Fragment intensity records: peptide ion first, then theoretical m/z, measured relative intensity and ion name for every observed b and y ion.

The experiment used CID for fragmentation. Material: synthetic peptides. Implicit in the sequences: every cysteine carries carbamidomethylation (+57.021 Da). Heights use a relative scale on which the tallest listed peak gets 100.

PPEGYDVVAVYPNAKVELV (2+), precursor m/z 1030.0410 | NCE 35
- [1190.573 100] b11
- [850.438 67] b16++
- [869.509 63] y8
- [857.404 60] b8
- [928.441 56] b9
- [659.267 47] b6
- [1202.678 24] y11
- [758.336 22] b7
- [758.424 22] y14++
- [1400.815 19] y13
- [544.240 18] b5
- [1401.668 15] b13
- [1301.746 14] y12
- [1472.706 13] b14
- [1131.641 12] y10
- [981.515 11] y18++
- [587.376 10] y5
- [658.413 7] y6
- [772.456 7] y7
- [868.467 5] y16++
- [324.155 5] b3
- [1600.801 5] b15
- [381.177 3] b4
- [1515.842 3] y14
- [800.904 3] b15++
- [1735.927 2] y16
- [651.377 2] y12++
- [601.843 2] y11++
- [1287.626 2] b12
- [1699.869 2] b16
- [566.324 1] y10++
- [1032.572 1] y9
- [1864.969 1] y17
- [360.213 1] y3
- [459.281 1] y4
- [1828.912 1] b17
- [1962.022 1] y18

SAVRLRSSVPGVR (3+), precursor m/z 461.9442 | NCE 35
- [605.357 100] b12++
- [555.823 58] b11++
- [428.262 54] y4
- [429.251 25] y8++
- [614.362 24] y6
- [175.119 15] y1
- [342.219 15] b6++
- [214.634 12] y4++
- [701.394 12] y7
- [478.785 11] b9++
- [485.793 9] y9++
- [527.312 9] b10++
- [527.330 9] y5
- [414.246 7] b4
- [385.735 7] b7++
- [331.209 6] y3
- [613.378 4] y11++
- [159.076 4] b2
- [683.431 3] b6
- [351.201 3] y7++
- [563.844 1] y10++
- [258.145 1] b3
- [274.187 1] y2
- [1110.638 1] b11
- [264.169 1] y5++
- [857.495 1] y8
- [956.564 1] b9
- [207.627 1] b4++
- [1053.616 1] b10
- [166.108 1] y3++
- [770.463 1] b7

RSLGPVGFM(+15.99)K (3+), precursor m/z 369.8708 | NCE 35
- [498.238 100] y4
- [256.153 75] b5++
- [305.687 66] b6++
- [414.246 52] b4
- [347.683 23] y6++
- [334.198 15] b7++
- [249.623 13] y4++
- [441.217 13] y3
- [597.307 12] y5
- [610.367 6] b6
- [481.250 4] b9++
- [376.194 3] y7++
- [357.224 3] b3
- [511.299 3] b5
- [294.148 2] y2
- [221.112 2] y3++
- [207.627 1] b4++
- [407.732 1] b8++
- [147.113 1] y1
- [147.578 1] y2++
- [694.359 1] y6
- [432.736 1] y8++
- [667.389 1] b7
- [244.140 1] b2
- [476.252 1] y9++
- [299.157 1] y5++
- [179.116 1] b3++
- [122.574 1] b2++
- [751.381 1] y7
- [814.457 1] b8
- [864.465 1] y8

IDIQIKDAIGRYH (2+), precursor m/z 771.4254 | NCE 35
- [657.370 100] y11++
- [693.891 48] b12++
- [532.263 34] y4
- [831.411 31] y7
- [1386.774 30] b12
- [716.384 27] y6
- [583.345 23] b5
- [470.261 13] b4
- [959.506 12] y8
- [826.467 12] b7
- [536.799 10] y9++
- [1200.648 5] y10

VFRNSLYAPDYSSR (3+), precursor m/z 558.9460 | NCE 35
- [724.326 100] y6
- [362.667 99] y6++
- [476.256 50] b8++
- [951.505 43] b8
- [398.185 28] y7++
- [795.363 16] y7
- [880.468 16] b7
- [440.737 15] b7++
- [717.404 13] b6
- [958.427 12] y8
- [479.717 10] y8++
- [512.246 9] y4
- [627.273 8] y5
- [788.381 8] y13++
- [359.206 6] b6++
- [524.782 5] b9++
- [582.296 4] b10++
- [349.183 4] y3
- [403.245 3] b3
- [663.828 3] b11++
- [714.847 2] y12++
- [707.344 2] b12++
- [517.288 1] b4
- [262.151 1] y2
- [604.320 1] b5
- [202.126 1] b3++
- [314.140 1] y5++
- [175.095 1] y3++
- [175.119 1] y1
- [579.775 1] y10++
- [636.796 1] y11++
- [247.144 1] b2
- [256.627 1] y4++
- [259.148 1] b4++
- [1071.510 1] y9

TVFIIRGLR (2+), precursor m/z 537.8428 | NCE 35
- [437.785 100] y7++
- [900.567 72] b8
- [175.119 52] y1
- [345.224 51] y3
- [201.123 36] b2
- [348.192 35] b3
- [730.461 28] b6
- [874.562 26] y7
- [487.319 23] y8++
- [614.410 21] y5
- [501.326 20] y4
- [727.494 16] y6
- [364.250 16] y6++
- [461.276 13] b4
- [288.203 7] y2
- [787.482 5] b7
- [450.787 5] b8++
- [574.360 4] b5
- [307.708 3] y5++
- [251.166 2] y4++
- [394.245 1] b7++
- [973.631 1] y8

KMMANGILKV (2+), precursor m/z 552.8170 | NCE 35
- [633.285 100] b6
- [494.278 69] b9++
- [472.349 40] y4
- [976.532 34] y9
- [859.453 20] b8
- [576.263 19] b5
- [246.181 19] y2
- [529.371 18] y5
- [845.491 9] y8
- [462.220 7] b4
- [357.729 2] y7++
- [987.548 2] b9
- [423.249 2] y8++
- [714.451 2] y7
- [746.369 1] b7
- [643.414 1] y6
- [430.230 1] b8++
- [391.183 1] b3
- [317.146 1] b6++
- [359.265 1] y3

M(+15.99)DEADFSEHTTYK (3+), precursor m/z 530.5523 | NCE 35
- [506.740 100] y8++
- [599.772 78] y10++
- [664.294 75] y11++
- [564.254 38] y9++
- [721.807 35] y12++
- [578.176 20] b5
- [722.272 16] b12++
- [433.206 16] y7++
- [263.070 14] b2
- [392.112 13] b3
- [512.271 9] y4
- [649.330 8] y5
- [325.169 7] y5++
- [463.149 5] b4
- [389.690 5] y6++
- [865.405 4] y7
- [411.224 3] y3
- [778.373 3] y6
- [310.176 3] y2
- [640.740 2] b11++
- [539.693 1] b9++
- [725.245 1] b6
- [1012.473 1] y8
- [941.319 1] b8
- [1127.500 1] y9
- [812.277 1] b7
- [1280.474 1] b11
- [1198.537 1] y10

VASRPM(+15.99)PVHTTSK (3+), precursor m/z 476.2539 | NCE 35
- [628.824 100] y11++
- [664.343 71] y12++
- [573.299 14] y5
- [414.246 13] b4
- [171.113 6] b2
- [597.308 5] b11++
- [769.420 5] y7
- [427.731 4] b8++
- [640.824 4] b12++
- [658.334 4] b6
- [458.731 4] y8++
- [329.671 3] b6++
- [507.258 3] y9++
- [496.261 3] b9++
- [436.240 2] y4
- [385.214 2] y7++
- [378.197 2] b7++
- [585.308 2] y10++
- [546.785 1] b10++
- [287.153 1] y5++
- [854.455 1] b8
- [672.367 1] y6
- [335.193 1] y3
- [1013.508 1] y9
- [234.145 1] y2
- [207.627 1] b4++
- [147.113 1] y1
- [258.145 1] b3
- [755.387 1] b7
- [336.687 1] y6++
- [256.153 1] b5++
- [916.456 1] y8
- [991.514 1] b9
- [1092.562 1] b10

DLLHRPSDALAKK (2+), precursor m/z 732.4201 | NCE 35
- [674.907 100] y12++
- [934.474 93] b8
- [659.367 87] b12++
- [1189.632 80] b11
- [595.320 73] b11++
- [1118.595 58] b10
- [530.366 57] y5
- [559.801 36] b10++
- [635.362 35] b5
- [829.478 21] y8
- [1005.511 20] b9
- [618.365 20] y11++
- [1317.727 19] b12
- [479.261 18] b4
- [645.393 16] y6
- [275.208 14] y2
- [503.259 14] b9++
- [985.579 13] y9
- [459.329 12] y4
- [819.447 10] b7
- [346.245 9] y3
- [1122.638 7] y10
- [342.202 7] b3
- [415.243 5] y8++
- [493.293 5] y9++
- [229.118 4] b2
- [1235.722 3] y11
- [410.227 1] b7++

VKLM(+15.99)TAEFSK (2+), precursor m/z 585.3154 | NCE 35
- [942.460 100] y8
- [535.781 54] y9++
- [829.376 26] y7
- [381.213 18] y3
- [682.341 18] y6
- [228.171 14] b2
- [789.417 13] b7
- [1023.518 10] b9
- [936.486 7] b8
- [341.255 7] b3
- [510.256 6] y4
- [234.145 5] y2
- [660.375 3] b6
- [471.734 3] y8++
- [488.290 3] b4
- [512.263 1] b9++
- [1070.555 1] y9
- [415.192 1] y7++
- [581.293 1] y5
- [589.338 1] b5
- [295.173 1] b5++

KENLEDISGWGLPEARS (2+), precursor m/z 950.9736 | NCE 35
- [1172.558 100] b10
- [1172.606 100] y11
- [729.341 98] b6
- [729.389 98] y7
- [1059.522 90] y10
- [559.283 79] y5
- [1342.664 62] b12
- [972.490 47] y9
- [1287.633 46] y12
- [898.452 35] b16++
- [1416.675 26] y13
- [842.425 24] b7
- [915.468 22] y8
- [333.188 21] y3
- [929.457 13] b8
- [672.367 13] y6
- [1643.802 13] y15
- [1568.759 12] b14
- [614.314 9] b5
- [1229.580 9] b11
- [1529.759 7] y14
- [1772.845 6] y16
- [986.479 6] b9
- [485.272 4] b4
- [615.293 3] b11++
- [1639.796 2] b15
- [462.231 2] y4
- [886.926 2] y16++
- [1439.717 1] b13
- [822.405 1] y15++
- [671.836 1] b12++
- [765.383 1] y14++
- [372.188 1] b3
- [820.402 1] b15++
- [465.232 1] b8++
- [530.265 1] y10++
- [458.238 1] y8++
- [644.320 1] y12++
- [720.362 1] b13++

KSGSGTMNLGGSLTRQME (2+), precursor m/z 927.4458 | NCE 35
- [853.919 100] b17++
- [978.467 83] y9
- [863.398 40] y17++
- [1091.551 34] y10
- [1205.594 28] y11
- [788.399 27] b16++
- [876.424 22] b9
- [1725.789 20] y17
- [724.370 19] b15++
- [864.424 19] y7
- [1336.635 16] y12
- [664.308 16] y5
- [649.297 15] b7
- [563.261 15] y4
- [763.340 15] b8
- [777.392 13] y6
- [1437.682 13] y13
- [1447.732 11] b15
- [921.446 10] y8
- [1638.757 8] y16
- [1494.704 8] y14
- [1190.583 7] b13
- [417.209 7] b5
- [1581.736 6] y15
- [518.257 6] b6
- [990.467 5] b11
- [791.372 5] y15++
- [719.345 4] y13++
- [539.253 4] b12++
- [668.821 4] y12++
- [1291.631 3] b14
- [546.279 3] y10++
- [646.319 3] b14++
- [603.301 3] y11++
- [1077.499 3] b12
- [407.159 3] y3
- [438.716 2] b9++
- [467.227 2] b10++
- [933.446 1] b10
- [360.188 1] b4
- [495.737 1] b11++
- [279.101 1] y2
- [273.156 1] b3
- [1706.831 1] b17

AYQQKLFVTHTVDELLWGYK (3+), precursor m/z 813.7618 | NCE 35
- [1023.515 100] y8
- [1223.631 95] y10
- [732.404 78] b6
- [766.399 76] b13++
- [1122.583 74] y9
- [975.030 70] y16++
- [908.488 65] y7
- [553.277 54] y4
- [659.351 51] b11++
- [680.848 44] y11++
- [1039.059 43] y17++
- [854.441 43] y14++
- [666.361 42] y5
- [887.462 42] b15++
- [978.541 42] b8
- [780.906 37] y13++
- [910.983 37] y15++
- [1079.588 37] b9
- [1103.089 36] y18++
- [779.445 33] y6
- [367.198 31] y3
- [879.472 31] b7
- [708.885 29] b12++
- [944.004 26] b16++
- [1065.555 23] b18++
- [731.372 21] y12++
- [608.827 18] b10++
- [491.225 16] b4
- [1147.086 15] b19++
- [619.320 15] b5
- [1037.044 13] b17++
- [363.166 11] b3
- [1360.690 10] y11
- [1461.737 9] y12
- [390.226 8] y6++
- [540.298 8] b9++
- [512.261 8] y8++
- [310.164 7] b5++
- [310.176 7] y2
- [235.108 6] b2
- [1184.620 4] y19++
- [612.319 4] y10++
- [440.240 4] b7++
- [1416.763 3] b12
- [1216.647 3] b10
- [277.142 2] y4++
- [1317.695 1] b11
- [1707.874 1] y14
- [1560.806 1] y13